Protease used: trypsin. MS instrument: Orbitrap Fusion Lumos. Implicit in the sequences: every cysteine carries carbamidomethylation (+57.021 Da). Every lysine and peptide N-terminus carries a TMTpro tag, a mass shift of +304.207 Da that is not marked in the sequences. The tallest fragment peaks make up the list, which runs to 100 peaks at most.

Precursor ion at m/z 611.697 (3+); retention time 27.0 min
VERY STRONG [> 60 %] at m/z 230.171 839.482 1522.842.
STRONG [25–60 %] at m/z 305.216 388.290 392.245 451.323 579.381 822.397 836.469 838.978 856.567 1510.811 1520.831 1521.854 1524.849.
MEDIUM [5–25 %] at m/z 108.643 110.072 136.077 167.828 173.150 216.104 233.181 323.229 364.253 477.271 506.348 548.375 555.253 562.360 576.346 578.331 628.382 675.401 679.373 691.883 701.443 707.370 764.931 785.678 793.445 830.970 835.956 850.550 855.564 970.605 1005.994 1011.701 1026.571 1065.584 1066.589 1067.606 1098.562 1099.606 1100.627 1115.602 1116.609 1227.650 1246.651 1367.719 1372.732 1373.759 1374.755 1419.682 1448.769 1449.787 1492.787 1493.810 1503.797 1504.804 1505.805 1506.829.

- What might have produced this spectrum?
  SWEDKQK (secure)

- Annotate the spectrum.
  451.32 [y1] | 579.38 [y2] | 506.35 [y3^2] | 628.38 [y5^2] | 392.25 [b1] | 578.33 [b2] | 707.37 [b3] | 822.40 [b4] | 691.88 [b6^2] | 562.36 [y2-NH3] | 364.25 [a1] | 679.37 [a3] | 305.22 [tag ion]